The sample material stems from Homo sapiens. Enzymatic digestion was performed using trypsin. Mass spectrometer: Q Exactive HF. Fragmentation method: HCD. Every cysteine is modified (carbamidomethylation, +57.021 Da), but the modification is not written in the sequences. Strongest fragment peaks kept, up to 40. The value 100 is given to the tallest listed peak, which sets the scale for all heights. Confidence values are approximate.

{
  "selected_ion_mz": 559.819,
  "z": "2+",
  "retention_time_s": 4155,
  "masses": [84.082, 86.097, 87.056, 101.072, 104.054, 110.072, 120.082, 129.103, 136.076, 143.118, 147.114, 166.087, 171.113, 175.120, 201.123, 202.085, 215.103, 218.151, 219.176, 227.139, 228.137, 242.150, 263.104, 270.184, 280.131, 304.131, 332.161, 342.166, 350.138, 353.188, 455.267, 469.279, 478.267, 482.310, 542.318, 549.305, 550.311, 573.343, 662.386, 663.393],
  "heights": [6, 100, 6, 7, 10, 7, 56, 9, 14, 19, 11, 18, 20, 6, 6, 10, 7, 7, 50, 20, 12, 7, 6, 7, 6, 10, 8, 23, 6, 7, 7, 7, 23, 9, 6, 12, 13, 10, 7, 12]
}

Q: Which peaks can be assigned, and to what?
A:
- y1 +F, 166.087
- y2 +N, 280.131
- b2 +GL, 171.113
- b3 +V, 270.184
- b5 +QA, 469.279
- y2-NH3, 263.104
- y3-NH3, 350.138
- a2, 143.118
- LS internal, 201.123
- SN internal, 202.085
- VQ internal, 228.137
- ALG internal, 242.150
- immonium L/I, 86.097
- immonium N, 87.056
- immonium Q, 101.072
- immonium F, 120.082

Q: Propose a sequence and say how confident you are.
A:
1. GLVQALGLSNF 0.99

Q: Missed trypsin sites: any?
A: There are none.